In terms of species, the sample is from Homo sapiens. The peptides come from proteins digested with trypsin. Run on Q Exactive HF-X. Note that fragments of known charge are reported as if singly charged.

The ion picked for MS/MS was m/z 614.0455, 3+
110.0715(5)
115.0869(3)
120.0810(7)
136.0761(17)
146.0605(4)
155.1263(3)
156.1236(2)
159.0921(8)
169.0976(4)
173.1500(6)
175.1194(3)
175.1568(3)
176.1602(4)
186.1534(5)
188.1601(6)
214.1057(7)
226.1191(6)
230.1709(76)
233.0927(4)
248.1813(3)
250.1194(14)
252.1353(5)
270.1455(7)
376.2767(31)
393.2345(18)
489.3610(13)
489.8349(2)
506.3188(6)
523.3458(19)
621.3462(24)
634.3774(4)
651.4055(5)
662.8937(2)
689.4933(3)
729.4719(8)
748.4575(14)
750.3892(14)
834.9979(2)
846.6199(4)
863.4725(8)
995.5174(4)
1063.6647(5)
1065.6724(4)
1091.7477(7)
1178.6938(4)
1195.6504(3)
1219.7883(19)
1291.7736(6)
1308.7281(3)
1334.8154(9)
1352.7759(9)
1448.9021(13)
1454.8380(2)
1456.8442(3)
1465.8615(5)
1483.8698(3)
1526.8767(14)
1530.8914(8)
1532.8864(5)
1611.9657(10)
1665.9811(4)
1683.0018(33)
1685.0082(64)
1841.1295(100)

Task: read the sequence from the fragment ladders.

The neutral mass is 1839.115 Da for the 3+ precursor at m/z 614.0455.

y-ion series, C-terminus onward, starting at 19.018 (water plus a proton):
y1 376.2767: +357.2589 = K(+229.16)
y2 489.3610: +113.0843 = L/I
y3 846.6199: +357.2589 = K(+229.16)
y(n) 1219.7883: +373.1684 = residues not identified by this step
y(n) 1334.8154: +115.0271 = D
Last y -> MH+ (whole peptide): 505.31 = a mass that would fit L/I + Y, after taking off the terminal +229.16

b series, read from the N-terminus, starting from a proton (1.007):
b1 393.2345: +392.2272 = Y with the terminal +229.16
b2 506.3188: +113.0843 = L/I
b3 621.3462: +115.0274 = D
b4 750.3892: +129.0430 = E
b5 863.4725: +113.0833 = L/I

Across the two ladders, b 863.4725 to the complement of y 846.6199: 131.04 = M

Peptide match [TMT6plex]-YLDELMK[TMT6plex]LK[TMT6plex]; calc. mass 1839.115 Da. The mass differences alone cannot distinguish L from I.

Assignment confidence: 0.99
Fragment ions: 136.08 (imm. Y); 230.17 (intact tag); 376.28 (y1); 393.23 (b1); 489.36 (y2); 506.32 (b2); 621.35 (b3); 750.39 (b4); 846.62 (y3); 863.47 (b5); 1219.79 (y6); 1334.82 (y7)